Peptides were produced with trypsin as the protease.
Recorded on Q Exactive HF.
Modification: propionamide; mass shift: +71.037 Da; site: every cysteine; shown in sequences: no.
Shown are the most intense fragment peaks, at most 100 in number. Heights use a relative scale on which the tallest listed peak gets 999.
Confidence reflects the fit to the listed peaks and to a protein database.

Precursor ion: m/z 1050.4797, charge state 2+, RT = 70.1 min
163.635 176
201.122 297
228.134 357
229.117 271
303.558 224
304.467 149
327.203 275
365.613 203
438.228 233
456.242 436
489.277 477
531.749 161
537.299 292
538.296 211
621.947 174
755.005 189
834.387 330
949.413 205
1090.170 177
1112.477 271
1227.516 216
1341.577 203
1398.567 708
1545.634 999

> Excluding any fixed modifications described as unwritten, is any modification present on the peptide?
Negative.

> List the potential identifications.
EVLNVFGNDYDTEDGTGVR - secure

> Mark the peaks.
y14 1545.634
y13 1398.567
y5 489.277
b4 456.242
int(LN) 228.134
y8 834.387
a2 201.122
b5-H2O 537.299
int(VLN) 327.203
y10 1112.477
b2 229.117
b4-H2O 438.228
y11 1227.516
y9 949.413